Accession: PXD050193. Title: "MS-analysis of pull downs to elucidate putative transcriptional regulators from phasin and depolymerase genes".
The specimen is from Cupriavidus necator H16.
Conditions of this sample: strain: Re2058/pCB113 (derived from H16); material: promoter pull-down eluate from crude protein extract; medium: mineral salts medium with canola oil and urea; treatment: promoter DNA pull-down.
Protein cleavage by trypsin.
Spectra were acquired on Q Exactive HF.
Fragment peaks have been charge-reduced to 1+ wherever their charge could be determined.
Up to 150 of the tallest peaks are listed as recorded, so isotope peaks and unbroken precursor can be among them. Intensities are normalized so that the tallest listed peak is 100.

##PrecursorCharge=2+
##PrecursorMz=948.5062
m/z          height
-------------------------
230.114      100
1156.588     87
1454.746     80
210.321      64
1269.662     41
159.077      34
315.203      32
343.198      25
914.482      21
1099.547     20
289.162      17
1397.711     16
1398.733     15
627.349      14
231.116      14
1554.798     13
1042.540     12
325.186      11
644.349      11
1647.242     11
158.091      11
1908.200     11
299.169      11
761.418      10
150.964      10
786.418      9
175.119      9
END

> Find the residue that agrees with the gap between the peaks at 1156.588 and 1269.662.
A gap of 113.074 fits leucine or isoleucine (L/I), residue mass 113.084.

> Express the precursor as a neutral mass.
The expression (m/z − 1.00728) × 2 evaluates to 1894.998 Da.

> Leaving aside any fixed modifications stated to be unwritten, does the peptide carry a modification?
Nope.

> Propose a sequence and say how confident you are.
TGAIVGGALGGGAGAAAGNALGGR, probability 0.99

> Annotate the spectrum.
175.119 y1; 289.162 y3; 644.349 y7; 786.418 y9; 914.482 y11; 1042.540 y13; 1156.588 y15; 1269.662 y16; 1454.746 y19; 159.077 b2; 230.114 b3; 343.198 b4; 627.349 b8; 158.091 y1-NH3; 325.186 b4-H2O; 315.203 a4; 231.116 b3 13C